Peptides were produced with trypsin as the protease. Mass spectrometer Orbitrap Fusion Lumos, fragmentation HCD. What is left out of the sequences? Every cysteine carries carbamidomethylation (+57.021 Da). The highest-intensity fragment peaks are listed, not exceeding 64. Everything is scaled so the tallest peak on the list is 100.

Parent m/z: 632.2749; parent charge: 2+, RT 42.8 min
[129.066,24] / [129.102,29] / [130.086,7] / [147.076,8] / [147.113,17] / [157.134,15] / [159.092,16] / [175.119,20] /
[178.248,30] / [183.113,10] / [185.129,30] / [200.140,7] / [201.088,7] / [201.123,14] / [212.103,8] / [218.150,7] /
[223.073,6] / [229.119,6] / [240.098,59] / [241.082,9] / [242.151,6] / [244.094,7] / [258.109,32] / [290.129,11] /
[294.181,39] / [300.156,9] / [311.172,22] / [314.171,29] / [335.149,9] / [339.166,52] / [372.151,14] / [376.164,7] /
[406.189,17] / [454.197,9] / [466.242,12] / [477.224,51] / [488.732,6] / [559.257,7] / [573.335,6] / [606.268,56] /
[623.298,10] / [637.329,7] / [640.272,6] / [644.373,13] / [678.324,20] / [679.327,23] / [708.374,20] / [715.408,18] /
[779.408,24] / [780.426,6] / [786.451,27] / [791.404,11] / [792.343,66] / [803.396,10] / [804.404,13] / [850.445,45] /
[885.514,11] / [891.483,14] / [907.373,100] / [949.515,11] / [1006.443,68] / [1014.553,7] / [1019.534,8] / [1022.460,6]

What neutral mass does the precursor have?
Evaluating 2 × (m/z − 1.00728) gives 1262.535 Da.

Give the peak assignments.
175.119 y_1+, 335.149 y_2+, 406.189 y_3+, 477.224 y_4+, 606.268 y_5+, 792.343 y_6+, 907.373 y_7+, 1006.443 y_8+, 258.109 b_2+, 240.098 b_2-H2O+, 241.082 b_2-NH3+, 339.166 b_3-H2O+, 640.272 b_5-H2O+, 201.088 int. EA, 159.092 W immonium

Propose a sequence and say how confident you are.
EQVDWEAACR
ID confidence: 0.99
Likely also present: LAEVAAATM[Oxidation]TLR, 2+, precursor 631.84. Ions: 185.129 b_2+, 314.171 b_3+, 708.374 y_6+, 779.408 y_7+, 850.445 y_8+, 949.515 y_9+